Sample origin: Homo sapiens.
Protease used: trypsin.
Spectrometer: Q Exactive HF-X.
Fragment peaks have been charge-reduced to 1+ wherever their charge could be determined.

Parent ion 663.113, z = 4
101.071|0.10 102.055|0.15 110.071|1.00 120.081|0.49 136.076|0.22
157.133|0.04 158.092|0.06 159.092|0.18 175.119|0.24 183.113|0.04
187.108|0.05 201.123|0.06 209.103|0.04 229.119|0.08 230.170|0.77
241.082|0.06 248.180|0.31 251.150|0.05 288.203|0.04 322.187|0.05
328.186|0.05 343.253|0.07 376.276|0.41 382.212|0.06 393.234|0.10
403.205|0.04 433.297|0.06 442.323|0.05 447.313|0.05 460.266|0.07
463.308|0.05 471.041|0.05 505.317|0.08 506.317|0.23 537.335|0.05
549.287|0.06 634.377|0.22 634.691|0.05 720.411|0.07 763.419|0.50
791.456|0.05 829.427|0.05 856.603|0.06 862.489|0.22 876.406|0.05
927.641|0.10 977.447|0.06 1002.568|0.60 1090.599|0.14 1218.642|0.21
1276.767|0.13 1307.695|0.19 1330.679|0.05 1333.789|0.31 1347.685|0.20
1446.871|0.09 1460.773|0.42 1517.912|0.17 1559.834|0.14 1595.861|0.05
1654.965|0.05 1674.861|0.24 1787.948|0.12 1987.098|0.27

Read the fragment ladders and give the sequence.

The precursor is at m/z 663.113, its charge is 4+, and its neutral mass is 2648.423 Da.

Reading the y ions from the C-terminus, with water plus a proton (19.018) as the start:
y1 376.276: +357.258 = K(+229.16)
y2 505.317: +129.041 = E
y? 1002.568: +497.251 = an unread stretch
y? 1218.642: +216.074 = a mass that would fit D + T, or E + S
y? 1347.685: +129.043 = E
y? 1460.773: +113.088 = L/I
y? 1559.834: +99.061 = V
y? 1674.861: +115.027 = D
y? 1787.948: +113.087 = L/I
Beyond the last y ion, up to the whole peptide (MH+): 861.48 = an unread stretch

b ions in order from the N-terminus, measured from a proton (1.007):
b1 393.234: +392.227 = Y with the terminal +229.16
b2 506.317: +113.083 = L/I
b3 634.377: +128.060 = Q
b4 763.419: +129.042 = E
b5 862.489: +99.070 = V
b7 1090.599: +228.110 = a mass that would fit D + L/I, or E + V, or M + P

Sequence with mass gaps: [TMT6plex]-YLQEVLDVLE[216.074][497.251]EK[TMT6plex]. Leu and Ile weigh the same, so both are written L.

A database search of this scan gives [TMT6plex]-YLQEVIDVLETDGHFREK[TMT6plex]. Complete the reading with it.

TD accounts for the 216.074 gap (calc. 216.075).
GHFR accounts for the 497.251 gap (calc. 497.250).
Whole peptide: calculated 2648.422 Da, measured 2648.423.

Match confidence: near certain
Peak labels: 101.071 imm Q | 102.055 imm E | 110.071 imm H | 120.081 imm F | 136.076 imm Y | 201.123 internal EV-CO | 229.119 internal EV | 230.170 whole tag | 328.186 internal VID | 376.276 y1 | 393.234 b1 | 505.317 y2 | 506.317 b2 | 634.377 b3 | 763.419 b4 | 791.456 y4-NH3 | 829.427 y12-NH3++ | 862.489 b5 | 1002.568 y6 | 1090.599 b7 | 1218.642 y8 | 1347.685 y9 | 1460.773 y10 | 1559.834 y11 | 1674.861 y12 | 1787.948 y13